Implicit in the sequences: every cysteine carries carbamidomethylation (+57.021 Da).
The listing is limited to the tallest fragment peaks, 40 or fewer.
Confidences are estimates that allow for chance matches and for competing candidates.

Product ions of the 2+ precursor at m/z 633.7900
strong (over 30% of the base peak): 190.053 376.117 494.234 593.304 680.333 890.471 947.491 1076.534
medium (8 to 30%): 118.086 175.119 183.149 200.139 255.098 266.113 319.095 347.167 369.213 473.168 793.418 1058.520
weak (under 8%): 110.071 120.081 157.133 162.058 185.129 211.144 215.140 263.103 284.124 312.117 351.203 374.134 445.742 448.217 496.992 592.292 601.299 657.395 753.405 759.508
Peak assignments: y1 = 175.119; y3 = 347.167; y4 = 494.234; y5 = 593.304; y6 = 680.333; y7 = 793.418; y8 = 890.471; y8++ = 445.742; y9 = 947.491; y10 = 1076.534; y10-H2O = 1058.520; internal PL-CO = 183.149; internal PL = 211.144; internal EGP-H2O = 266.113; internal EGP = 284.124; imm(F) = 120.081
Possible sequences: {"[Carbamyl]-M[Oxidation]EGPLSVFGDR": 0.99}
Molecular formula: C53H83N15O19S
Monoisotopic mass: 1265.5710 Da
Error: -4.4 ppm
Backbone bonds with an ion: 9 of 10
Taxon: Homo sapiens
Observed mass: 1265.565 Da
Stretches of unproven order: G9-D10

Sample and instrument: The material is from Homo sapiens. Protease: trypsin. Fragmentation by HCD.